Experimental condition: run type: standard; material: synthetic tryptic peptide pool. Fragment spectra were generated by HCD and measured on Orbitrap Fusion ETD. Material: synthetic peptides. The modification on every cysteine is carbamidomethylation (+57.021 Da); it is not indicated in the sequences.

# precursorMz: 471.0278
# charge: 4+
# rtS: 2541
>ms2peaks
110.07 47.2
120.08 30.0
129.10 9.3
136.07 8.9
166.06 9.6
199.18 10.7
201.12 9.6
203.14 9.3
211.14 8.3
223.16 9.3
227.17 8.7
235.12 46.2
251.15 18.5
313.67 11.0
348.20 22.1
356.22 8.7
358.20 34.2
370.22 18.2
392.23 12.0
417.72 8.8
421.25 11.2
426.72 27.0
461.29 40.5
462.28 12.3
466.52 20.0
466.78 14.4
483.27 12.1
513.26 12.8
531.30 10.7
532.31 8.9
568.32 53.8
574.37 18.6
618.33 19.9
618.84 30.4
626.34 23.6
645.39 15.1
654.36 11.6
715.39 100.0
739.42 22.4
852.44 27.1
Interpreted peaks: {"y4": 531.30, "y5": 618.33, "y6": 715.39, "y6++": 358.20, "y7": 852.44, "y7++": 426.72, "y8++": 483.27, "y10++": 568.32, "y11++": 618.84, "y12++": 654.36, "b2": 235.12, "b3": 348.20, "b4": 461.29, "b5": 574.37, "y7-H2O++": 417.72, "precursor-H2O++++": 466.52, "internal IL-CO": 199.18, "internal HI-CO": 223.16, "internal IL": 227.17, "internal HI": 251.15, "internal GLIH": 421.25, "H immonium": 110.07, "precursor-H2O++++ M+1": 466.78}
Candidate peptides:
1. PHILLATGLIHPSVAWR: 0.99
Modifications: none
Molecular formula: C89H141N25O20
Backbone bonds with an ion: 11 of 16
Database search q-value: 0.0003
Neutral mass: 1880.082 Da
Order taken from the database: P1-H2, G8-L9, V14-R17